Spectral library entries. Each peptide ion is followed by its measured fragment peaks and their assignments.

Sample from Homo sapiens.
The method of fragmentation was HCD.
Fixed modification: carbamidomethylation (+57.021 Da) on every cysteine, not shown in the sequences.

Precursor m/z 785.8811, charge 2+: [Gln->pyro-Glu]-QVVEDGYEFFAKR
101.071 4 imm. Q
102.055 16 imm. E
110.072 18
120.081 54 imm. F
129.103 29
130.086 5
133.043 9
136.076 100 imm. Y
143.117 4
147.113 6
173.129 5
175.119 69 y1
177.102 17
183.113 16 a2
193.097 12 b2-18
197.129 6
199.180 25
201.123 35 internal-VE-28
205.098 5
221.091 6 internal-GY
227.067 10
227.174 6
229.118 24 internal-VE
231.097 4
232.140 15
262.119 4
280.111 11
282.181 18 a3
283.108 5
293.112 10 internal-YE
294.243 5
302.097 10 internal-EDG
303.214 13 y2
310.175 21 b3
344.145 12 internal-VED
374.251 20 y3
392.182 4
427.218 5
443.061 6
509.761 5
521.320 21 y4
611.262 5 b6
622.290 5 y10-18(2+)
628.340 10
668.386 52 y5
734.865 5
736.386 26
736.879 6
737.407 20
738.396 5
792.377 5
797.429 46 y6
960.490 16 y7
962.476 9
963.466 12
976.484 20
1011.506 5
1017.513 53 y8
1114.545 10
1132.536 41 y9
1243.569 10 y10-18
1244.572 11 y10-18 iso1
1261.584 19 y10
1277.615 6
Assignment confidence: confident

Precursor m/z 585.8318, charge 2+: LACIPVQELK
101.071 10 imm. Q
110.071 18
120.081 21
129.102 23 y1-18
130.065 3
130.086 14 y1-17
133.043 57 imm. C(cam)
136.075 31
141.102 7
143.117 7
147.113 26 y1
155.117 5
157.133 28 a2
169.133 12
175.119 13
183.112 9
183.149 3
185.128 21 b2
186.123 3
197.128 9
199.107 3
200.102 10
201.123 7
209.103 3
215.138 8
232.075 11
243.133 7
244.165 6
246.126 43
249.159 23
254.150 36
258.108 7
260.196 8 y2
262.139 3
274.121 9
277.154 11
308.196 3
317.164 6 a3
325.186 15 internal-PVQ
333.176 3
345.159 51 b3
367.233 3
371.189 5 internal-QEL
371.229 5 y3-18
389.240 6 y3
454.229 30 internal-PVQE
455.240 8
486.292 5
497.744 8
499.290 3 y4-18
500.272 8 y4-17
517.296 10 y4
539.316 7
549.230 5
567.313 13 internal-PVQEL
583.343 52
696.425 7
713.418 100 y6
815.419 13
826.499 17 y7
895.517 6
986.523 11 y8
994.480 8
1057.559 3 y9
Assignment confidence: confident